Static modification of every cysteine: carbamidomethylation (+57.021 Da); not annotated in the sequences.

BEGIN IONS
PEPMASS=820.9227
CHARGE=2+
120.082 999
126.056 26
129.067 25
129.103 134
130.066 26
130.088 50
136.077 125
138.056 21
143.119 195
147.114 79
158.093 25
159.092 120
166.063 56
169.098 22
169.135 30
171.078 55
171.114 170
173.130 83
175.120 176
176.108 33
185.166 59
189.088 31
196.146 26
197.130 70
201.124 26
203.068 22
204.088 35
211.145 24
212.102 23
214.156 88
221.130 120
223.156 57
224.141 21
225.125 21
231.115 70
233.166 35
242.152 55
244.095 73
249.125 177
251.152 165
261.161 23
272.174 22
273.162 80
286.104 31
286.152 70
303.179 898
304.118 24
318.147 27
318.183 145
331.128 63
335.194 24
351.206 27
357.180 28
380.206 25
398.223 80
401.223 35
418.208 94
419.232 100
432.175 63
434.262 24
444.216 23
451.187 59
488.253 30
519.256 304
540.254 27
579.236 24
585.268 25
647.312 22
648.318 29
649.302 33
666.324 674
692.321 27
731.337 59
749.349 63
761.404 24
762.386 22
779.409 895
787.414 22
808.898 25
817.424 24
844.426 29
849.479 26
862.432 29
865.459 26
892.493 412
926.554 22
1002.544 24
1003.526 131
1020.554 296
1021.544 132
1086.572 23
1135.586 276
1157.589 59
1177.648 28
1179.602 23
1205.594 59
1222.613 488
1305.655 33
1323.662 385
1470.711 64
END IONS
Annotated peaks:
mz,ion
175.120,y(1)
303.179,y(2)
418.208,y(3)
519.256,y(4)
666.324,y(5)
779.409,y(6)
892.493,y(7)
1020.554,y(8)
1135.586,y(9)
1222.613,y(10)
1323.662,y(11)
171.114,b(2)
318.183,b(3)
419.232,b(4)
749.349,b(7)
862.432,b(8)
158.093,y(1)-NH3
286.152,y(2)-NH3
648.318,y(5)-H2O
649.302,y(5)-NH3
761.404,y(6)-H2O
762.386,y(6)-NH3
1002.544,y(8)-H2O
1003.526,y(8)-NH3
1205.594,y(10)-NH3
1305.655,y(11)-H2O
401.223,b(4)-H2O
488.253,b(5)-H2O
731.337,b(7)-H2O
844.426,b(8)-H2O
143.119,a(2)
171.078,int. TS-H2O
189.088,int. TS
203.068,int. SD
214.156,int. QI-CO
221.130,int. FT-CO
231.115,int. FT-H2O
233.166,int. LF-CO
242.152,int. QI
244.095,int. DQ
249.125,int. FT
261.161,int. LF
286.104,int. TSD-H2O
304.118,int. TSD
331.128,int. SDQ
357.180,int. DQI
432.175,int. TSDQ
451.187,int. FTSD
120.082,immonium F
Peptide candidates: {"GLFTSDQILFTDQR": "99%"}
PTMs: none | Formula: C73H113N19O24 | Precursor mass error: +6.2 ppm | Explained intensity: 78% | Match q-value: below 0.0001 | Source protein: Peroxidase 45 (PER45, Q96522) | Residues: 265-278

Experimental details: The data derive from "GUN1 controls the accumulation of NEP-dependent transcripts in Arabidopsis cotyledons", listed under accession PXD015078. Organism of origin: Arabidopsis thaliana. Sample details: strain: Col-0; genotype: wild type; material: seedlings (cotyledons); treatment: lincomycin; time: 6 days after sowing; extract: soluble protein fraction. Proteolysis: trypsin. The data come from Q Exactive.